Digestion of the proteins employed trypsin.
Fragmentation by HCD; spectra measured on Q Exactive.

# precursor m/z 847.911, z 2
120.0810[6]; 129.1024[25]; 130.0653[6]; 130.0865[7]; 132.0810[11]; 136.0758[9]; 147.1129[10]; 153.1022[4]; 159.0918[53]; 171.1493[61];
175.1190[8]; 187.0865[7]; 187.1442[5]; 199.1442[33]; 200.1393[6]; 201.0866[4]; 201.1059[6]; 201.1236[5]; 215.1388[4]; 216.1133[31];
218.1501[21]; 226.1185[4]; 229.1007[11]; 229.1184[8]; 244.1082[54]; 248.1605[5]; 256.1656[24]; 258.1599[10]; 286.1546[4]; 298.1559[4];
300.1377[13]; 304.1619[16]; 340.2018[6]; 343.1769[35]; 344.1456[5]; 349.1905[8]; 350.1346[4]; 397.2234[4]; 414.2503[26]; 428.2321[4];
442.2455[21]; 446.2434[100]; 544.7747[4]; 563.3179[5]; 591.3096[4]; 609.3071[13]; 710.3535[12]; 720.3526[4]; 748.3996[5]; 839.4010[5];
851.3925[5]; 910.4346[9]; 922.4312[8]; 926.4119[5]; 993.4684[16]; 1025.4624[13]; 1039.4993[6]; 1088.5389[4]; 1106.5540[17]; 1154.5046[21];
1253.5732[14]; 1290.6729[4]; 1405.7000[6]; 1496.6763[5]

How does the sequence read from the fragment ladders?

Precursor m/z = 847.911, charge = 2+, neutral mass = 1693.807 Da.

y-ion ladder, read starting at the C-terminus, from H2O plus a proton (19.018):
y1 147.1129: +128.0951 = K
y2 218.1501: +71.0372 = A
y3 349.1905: +131.0404 = M
y4 446.2434: +97.0529 = P
y5 609.3071: +163.0637 = Y
y6 710.3535: +101.0464 = T
y7 839.4010: +129.0475 = E
y8 910.4346: +71.0336 = A
y9 1025.4624: +115.0278 = D
y10 1154.5046: +129.0422 = E
y11 1253.5732: +99.0686 = V
y13 1496.6763: +243.1031 = a gap, perhaps D + K, or D + Q, or E + N, or G + W
Going from the last y ion to the whole peptide (MH+): 198.14 = a gap consistent with V + V

b ions in order from the N-terminus, measured from a proton (1.007):
b2 199.1442: +198.1369 = a gap consistent with V + V
b3 256.1656: +57.0214 = G
b4 442.2455: +186.0799 = W

Partial sequence: [198.1369]GWVEDAETYPMAK.

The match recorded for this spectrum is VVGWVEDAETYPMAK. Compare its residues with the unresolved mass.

198.1369 Da is VV, whose residues add up to 198.137.
Its calculated mass is 1693.802 Da, and the precursor gives 1693.807.

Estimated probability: 99%
Matched peaks: 129.1024: y1-H2O; 130.0865: y1-NH3; 136.0758: immonium Y; 147.1129: y1; 159.0918: immonium W; 171.1493: a2; 199.1442: b2; 200.1393: y2-H2O; 201.0866: internal AE; 201.1059: internal PM-CO; 201.1236: y2-NH3; 216.1133: internal GW-CO; 218.1501: y2; 229.1007: internal PM; 229.1184: internal VE; 244.1082: internal GW; 256.1656: b3; 258.1599: internal WV-CO; 286.1546: internal WV; 300.1377: internal PMA; 343.1769: internal VGW; 344.1456: internal VED; 349.1905: y3; 414.2503: a4; 428.2321: y4-H2O; 442.2455: b4; 446.2434: y4; 609.3071: y5; 710.3535: y6; 839.4010: y7; 910.4346: y8; 1025.4624: y9; 1154.5046: y10; 1253.5732: y11; 1496.6763: y13